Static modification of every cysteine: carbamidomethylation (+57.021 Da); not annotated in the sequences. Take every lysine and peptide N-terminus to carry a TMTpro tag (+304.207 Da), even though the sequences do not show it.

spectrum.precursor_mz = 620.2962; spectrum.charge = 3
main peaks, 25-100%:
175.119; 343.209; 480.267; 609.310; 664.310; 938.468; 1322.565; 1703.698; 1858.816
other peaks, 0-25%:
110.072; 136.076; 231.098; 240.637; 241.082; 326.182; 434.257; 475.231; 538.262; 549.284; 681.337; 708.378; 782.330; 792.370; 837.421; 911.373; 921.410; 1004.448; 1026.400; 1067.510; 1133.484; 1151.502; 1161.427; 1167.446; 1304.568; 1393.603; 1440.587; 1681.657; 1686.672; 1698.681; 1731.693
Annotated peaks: 110.07 [imm(H)]; 175.12 [y1]; 231.10 [ET internal]; 240.64 [y4²⁺]; 326.18 [y3-NH3]; 343.21 [y3]; 434.26 [b1]; 480.27 [y4]; 549.28 [b2]; 609.31 [y5]; 664.31 [b3]; 708.38 [y6]; 792.37 [b4]; 837.42 [y7]; 921.41 [b5]; 938.47 [y8]; 1004.45 [b6-H2O]; 1067.51 [y9]; 1133.48 [b7-H2O]; 1151.50 [b7]
Peptide: EDDQETEVEHPAR (confident)
Chemical formula: C70[13C]7H120N20[15N]2O31
Calculated monoisotopic mass: 1857.8665 Da
Mass error: +0.1 ppm
Bonds covered: 11 of 12
Source protein: peptidylprolyl isomerase (FKBP8, A0A9F2REQ2)
Position in protein: 65-77
Observed mass: 1857.867 Da

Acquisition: Source organism: Python bivittatus. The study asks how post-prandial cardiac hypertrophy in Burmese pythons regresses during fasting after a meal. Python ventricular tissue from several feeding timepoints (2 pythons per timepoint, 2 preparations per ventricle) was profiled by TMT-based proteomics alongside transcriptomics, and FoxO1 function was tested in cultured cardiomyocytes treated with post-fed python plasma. Conditions of this sample: material: heart ventricle tissue; mixed: pooled feeding timepoints (TMT multiplex). Proteolysis was carried out with trypsin. For these measurements the instrument was Q Exactive HF-X. Fragment peaks have been charge-reduced to 1+ wherever their charge could be determined.